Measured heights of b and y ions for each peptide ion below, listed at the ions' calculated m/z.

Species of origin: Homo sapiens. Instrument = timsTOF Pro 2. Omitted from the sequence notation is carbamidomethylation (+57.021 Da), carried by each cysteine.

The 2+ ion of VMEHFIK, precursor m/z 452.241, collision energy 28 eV
231.116 / 13 = b2
260.197 / 32 = y2
360.159 / 6 = b3
407.265 / 68 = y3
497.218 / 43 = b4
544.324 / 100 = y4
644.286 / 22 = b5
673.367 / 57 = y5
804.407 / 60 = y6

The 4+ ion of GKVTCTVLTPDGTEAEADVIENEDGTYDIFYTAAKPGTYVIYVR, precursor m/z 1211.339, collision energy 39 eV
746.387 / 33 = b7
801.438 / 14 = y14++
812.466 / 29 = y6
830.398 / 40 = b16++
865.917 / 100 = b17++
874.972 / 15 = y15++
923.430 / 35 = b18++
960.518 / 13 = b9
972.965 / 41 = b19++
1029.507 / 76 = b20++
1094.028 / 54 = b21++
1149.594 / 62 = y20++
1172.598 / 41 = b11
1207.107 / 54 = y21++
1215.571 / 79 = b23++
1273.084 / 13 = b24++
1328.650 / 28 = y23++
1330.667 / 36 = b13
1393.171 / 13 = y24++
1433.650 / 14 = b27++
1449.714 / 81 = y25++
1459.710 / 27 = b14
1499.248 / 29 = y26++
1556.761 / 33 = y27++
1592.280 / 13 = y28++
1656.801 / 35 = y29++

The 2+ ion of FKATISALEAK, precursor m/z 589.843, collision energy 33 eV
276.171 / 46 = b2
347.193 / 43 = y3
347.208 / 28 = b3
460.277 / 47 = y4
531.314 / 35 = y5
561.340 / 24 = b5
618.346 / 75 = y6
719.409 / 59 = b7
731.430 / 43 = y7
832.477 / 34 = y8
832.493 / 11 = b8
903.515 / 100 = y9
1031.609 / 24 = y10

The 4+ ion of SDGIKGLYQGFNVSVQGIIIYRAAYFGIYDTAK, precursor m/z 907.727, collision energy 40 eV
260.088 / 100 = b3
501.267 / 24 = b5
510.261 / 29 = b10++
583.796 / 86 = b11++
597.288 / 23 = y5
640.817 / 70 = b12++
671.372 / 23 = b7
690.351 / 25 = b13++
767.393 / 12 = y7
834.436 / 52 = b8
968.022 / 26 = y17++
1019.516 / 26 = b10
1032.052 / 76 = y18++
1077.525 / 11 = y9
1081.586 / 35 = y19++
1125.102 / 11 = y20++
1240.668 / 29 = b23++
1280.627 / 57 = b12
1379.695 / 11 = b13

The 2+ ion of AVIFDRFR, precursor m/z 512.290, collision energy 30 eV
322.187 / 81 = y2
478.288 / 100 = y3
593.315 / 57 = y4
702.393 / 27 = b6
740.384 / 27 = y5
849.462 / 29 = b7
853.468 / 64 = y6

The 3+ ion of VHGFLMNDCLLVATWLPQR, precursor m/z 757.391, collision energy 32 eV
400.230 / 99 = y3
485.777 / 80 = y8++
513.314 / 94 = y4
537.728 / 46 = b9++
554.309 / 14 = b5
594.270 / 64 = b10++
650.812 / 90 = b11++
685.349 / 14 = b6
699.394 / 35 = y5
700.347 / 42 = b12++
736.390 / 100 = y12++
786.389 / 43 = b14++
800.441 / 68 = y6
871.478 / 58 = y7
914.419 / 33 = b8
970.547 / 14 = y8
989.008 / 33 = y16++
1083.631 / 72 = y9
1187.534 / 33 = b10
1300.618 / 29 = b11
1399.686 / 14 = b12
1571.771 / 16 = b14

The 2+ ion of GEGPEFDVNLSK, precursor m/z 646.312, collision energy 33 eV
234.145 / 35 = y2
347.229 / 32 = y3
461.272 / 52 = y4
560.340 / 100 = y5
617.257 / 34 = b6
675.367 / 47 = y6
732.284 / 71 = b7
822.436 / 40 = y7
951.478 / 36 = y8
1048.531 / 13 = y9
1105.552 / 48 = y10

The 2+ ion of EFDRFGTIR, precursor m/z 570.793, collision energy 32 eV
389.251 / 18 = y3
446.272 / 25 = y4
548.246 / 13 = b4
593.341 / 100 = y5
752.336 / 6 = b6
966.468 / 28 = b8

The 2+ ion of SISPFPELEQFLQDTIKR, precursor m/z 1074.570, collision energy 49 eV
532.277 / 100 = b5
632.373 / 80 = y5
758.372 / 43 = b7
1128.557 / 22 = b10
1390.769 / 11 = y11
1519.812 / 11 = y12
1616.864 / 11 = y13

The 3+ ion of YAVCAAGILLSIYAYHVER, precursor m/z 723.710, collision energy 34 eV
235.108 / 54 = b2
304.162 / 100 = y2
334.176 / 15 = b3
352.180 / 58 = y5++
403.230 / 83 = y3
469.230 / 14 = y7++
525.772 / 76 = y8++
540.289 / 15 = y4
565.244 / 74 = b5
625.830 / 35 = y10++
682.372 / 44 = y11++
693.302 / 36 = b7
703.352 / 86 = y5
774.389 / 32 = y6
802.943 / 15 = y14++
806.387 / 17 = b8
919.471 / 29 = b9
937.453 / 31 = y7
968.011 / 31 = y17++
1050.537 / 72 = y8
1137.569 / 18 = y9
1250.653 / 29 = y10
1363.737 / 35 = y11
1533.842 / 39 = y13
1604.880 / 18 = y14